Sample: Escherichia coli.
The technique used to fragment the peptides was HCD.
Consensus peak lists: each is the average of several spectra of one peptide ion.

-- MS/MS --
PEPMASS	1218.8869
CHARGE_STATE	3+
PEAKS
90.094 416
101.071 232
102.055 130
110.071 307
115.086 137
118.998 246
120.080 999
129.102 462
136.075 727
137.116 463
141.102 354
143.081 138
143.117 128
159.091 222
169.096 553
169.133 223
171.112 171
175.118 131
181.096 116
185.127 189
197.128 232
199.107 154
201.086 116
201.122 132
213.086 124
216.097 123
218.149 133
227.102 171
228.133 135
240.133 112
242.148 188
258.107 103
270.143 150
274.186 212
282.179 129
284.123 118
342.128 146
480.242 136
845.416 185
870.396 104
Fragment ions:
  218.149 y2 +AK
  480.242 y4 +FD
  870.396 y8
  143.081 b2 +AA
  129.102 y1-H2O
  201.122 y2-NH3
  115.086 a2
  258.107 int AEG
  102.055 E immonium
  120.080 F immonium
  136.075 Y immonium
Proposed peptide: AAAEGEMKGVLGYTEDDVVSTDFNGEVCTSVFDAK, 60%